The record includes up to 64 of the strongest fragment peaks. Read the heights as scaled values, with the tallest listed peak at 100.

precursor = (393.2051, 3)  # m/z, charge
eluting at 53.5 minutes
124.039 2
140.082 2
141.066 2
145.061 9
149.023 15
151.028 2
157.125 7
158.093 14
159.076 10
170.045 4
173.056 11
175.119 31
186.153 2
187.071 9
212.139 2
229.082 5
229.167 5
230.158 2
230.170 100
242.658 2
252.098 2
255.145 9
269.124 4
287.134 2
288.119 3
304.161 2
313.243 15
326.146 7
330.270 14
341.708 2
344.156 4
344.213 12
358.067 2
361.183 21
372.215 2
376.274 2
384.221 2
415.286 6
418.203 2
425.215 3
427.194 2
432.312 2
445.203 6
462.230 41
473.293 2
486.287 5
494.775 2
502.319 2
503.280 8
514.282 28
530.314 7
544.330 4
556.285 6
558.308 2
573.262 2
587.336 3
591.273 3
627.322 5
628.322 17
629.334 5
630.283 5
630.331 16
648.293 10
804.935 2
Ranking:
  GDK[TMT6plex]GETGER: 99%
PTMs: a TMT 6/10/11-plex tag on K3
Monoisotopic mass: 1176.5938 Da
Share of listed intensity explained: 54%
Cleavages seen: 7 of 8
Protein match: Collagen alpha-1(III) chain (COL3A1, P02461)
Position in protein: 1092-1100
Taxon: Homo sapiens
Ion assignments: 175.119 [y_1+ +R], 304.161 [y_2+ +E], 361.183 [y_3+ +G], 462.230 [y_4+ +T], 591.273 [y_5+ +E], 648.293 [y_6+ +G], 503.280 [y_7++ +K[TMT6plex]], 173.056 [b_2+ +GD], 530.314 [b_3+ +K[TMT6plex]], 587.336 [b_4+ +G], 158.093 [y_1-NH3+], 287.134 [y_2-NH3+], 344.156 [y_3-NH3+], 445.203 [y_4-NH3+], 573.262 [y_5-H2O+], 630.283 [y_6-H2O+], 145.061 [a_2+], 502.319 [a_3+], 288.119 [int. GET], 544.330 [int. K[TMT6plex]GE], 230.170 [cleaved tag]

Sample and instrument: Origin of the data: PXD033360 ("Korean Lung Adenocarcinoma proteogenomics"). The sample is from Homo sapiens. Sample conditions: material: lung tissue; clinical group: never-smoker lung adenocarcinoma without EGFR or ALK alteration; extract: tryptic peptides, high-pH reversed-phase fraction, global proteome; fraction: 18. Cleavage enzyme: trypsin. Instrument: Q Exactive, HCD.